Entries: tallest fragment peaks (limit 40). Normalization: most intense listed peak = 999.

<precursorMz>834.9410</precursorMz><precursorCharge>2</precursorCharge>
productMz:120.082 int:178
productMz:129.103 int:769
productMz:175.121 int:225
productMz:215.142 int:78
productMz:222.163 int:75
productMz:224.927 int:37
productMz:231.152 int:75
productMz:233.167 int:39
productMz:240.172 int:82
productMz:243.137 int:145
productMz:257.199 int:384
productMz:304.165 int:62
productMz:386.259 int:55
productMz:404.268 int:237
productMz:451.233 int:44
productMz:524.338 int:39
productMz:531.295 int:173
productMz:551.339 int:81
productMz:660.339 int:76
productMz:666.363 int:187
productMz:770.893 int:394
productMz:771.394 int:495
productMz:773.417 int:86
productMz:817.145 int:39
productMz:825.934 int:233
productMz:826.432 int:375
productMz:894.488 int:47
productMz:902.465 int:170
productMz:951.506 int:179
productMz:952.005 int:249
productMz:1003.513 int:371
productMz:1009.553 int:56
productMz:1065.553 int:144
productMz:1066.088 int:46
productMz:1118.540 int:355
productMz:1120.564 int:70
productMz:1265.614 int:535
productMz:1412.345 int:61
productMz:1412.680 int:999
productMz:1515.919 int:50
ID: KKFFDTELENLER
Match confidence: 99%
Modifications: none | Precursor mass error: +9.3 ppm | Share of listed intensity explained: 76% | Species: Homo sapiens | Neutral mass: 1667.867 Da | Order not shown by the fragments: N10-L11
Identified fragments:
productMz:120.082 int:178 label:F immonium
productMz:129.103 int:769 label:none
productMz:175.121 int:225 label:y1
productMz:215.142 int:78 label:EL-CO internal
productMz:222.163 int:75 label:none
productMz:224.927 int:37 label:none
productMz:231.152 int:75 label:none
productMz:233.167 int:39 label:none
productMz:240.172 int:82 label:b2-NH3
productMz:243.137 int:145 label:EL internal
productMz:257.199 int:384 label:b2
productMz:304.165 int:62 label:y2
productMz:386.259 int:55 label:b3-H2O
productMz:404.268 int:237 label:b3
productMz:451.233 int:44 label:none
productMz:524.338 int:39 label:none
productMz:531.295 int:173 label:y4
productMz:551.339 int:81 label:b4
productMz:660.339 int:76 label:y5
productMz:666.363 int:187 label:b5
productMz:770.893 int:394 label:y12++
productMz:771.394 int:495 label:y12++ isotope
productMz:773.417 int:86 label:y6
productMz:817.145 int:39 label:none
productMz:825.934 int:233 label:precursor-H2O++
productMz:826.432 int:375 label:precursor-NH3++
productMz:894.488 int:47 label:none
productMz:902.465 int:170 label:y7
productMz:951.506 int:179 label:none
productMz:952.005 int:249 label:none
productMz:1003.513 int:371 label:y8
productMz:1009.553 int:56 label:b8
productMz:1065.553 int:144 label:none
productMz:1066.088 int:46 label:none
productMz:1118.540 int:355 label:y9
productMz:1120.564 int:70 label:b9-H2O
productMz:1265.614 int:535 label:y10
productMz:1412.345 int:61 label:none
productMz:1412.680 int:999 label:y11
productMz:1515.919 int:50 label:none

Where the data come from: The sample was prepared from Homo sapiens. Sample details: extract: whole proteome; method: triplex SILAC (light/medium/heavy), basic reversed-phase fractionation, Q Exactive; silac mix: light lenalidomide 1 uM, medium lenalidomide 10 uM, heavy DMSO; fraction: 01. Cleaved with trypsin. Fragmentation | HCD.